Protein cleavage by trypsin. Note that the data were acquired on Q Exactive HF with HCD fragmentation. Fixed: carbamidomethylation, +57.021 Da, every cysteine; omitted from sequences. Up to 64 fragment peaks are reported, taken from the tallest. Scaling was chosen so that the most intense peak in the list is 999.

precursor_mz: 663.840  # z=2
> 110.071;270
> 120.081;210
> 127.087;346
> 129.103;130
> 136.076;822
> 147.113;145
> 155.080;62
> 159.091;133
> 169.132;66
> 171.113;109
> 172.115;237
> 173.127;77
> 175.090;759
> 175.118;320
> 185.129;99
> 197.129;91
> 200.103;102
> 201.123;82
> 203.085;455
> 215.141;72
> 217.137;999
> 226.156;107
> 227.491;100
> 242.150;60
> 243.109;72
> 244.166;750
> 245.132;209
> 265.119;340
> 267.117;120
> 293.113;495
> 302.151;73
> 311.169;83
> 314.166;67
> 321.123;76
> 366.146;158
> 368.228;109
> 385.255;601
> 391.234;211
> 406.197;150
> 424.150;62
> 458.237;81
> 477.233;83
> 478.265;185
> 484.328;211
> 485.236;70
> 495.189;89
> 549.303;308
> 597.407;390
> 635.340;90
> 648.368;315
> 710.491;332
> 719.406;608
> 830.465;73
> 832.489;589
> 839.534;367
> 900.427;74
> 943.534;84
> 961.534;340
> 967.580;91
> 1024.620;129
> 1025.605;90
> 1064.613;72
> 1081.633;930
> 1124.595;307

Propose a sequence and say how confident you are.
* AMYELAVASFPK, 99%

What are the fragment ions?
y1	147.113
y2	244.166
y3	391.234
y4	478.265
y5	549.303
y6	648.368
y7	719.406
y8	832.489
y9	961.534
y10	1124.595
b2	203.085
b3	366.146
b4	495.189
y1-H2O	129.103
y2-H2O	226.156
a2	175.090
int. AV	171.113
int. LA	185.129
int. AVA	242.150
int. YE-CO	265.119
int. YE	293.113
int. YEL	406.197
int. MYE	424.150
int. YELA	477.233
F immonium	120.081
Y immonium	136.076

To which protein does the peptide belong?
Cytochrome c oxidase subunit 7A2, mitochondrial (COX7A2, P13184), residues 69 to 80 (not unique: other genes encoding it, 2).

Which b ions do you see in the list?
b2, b3 and b4.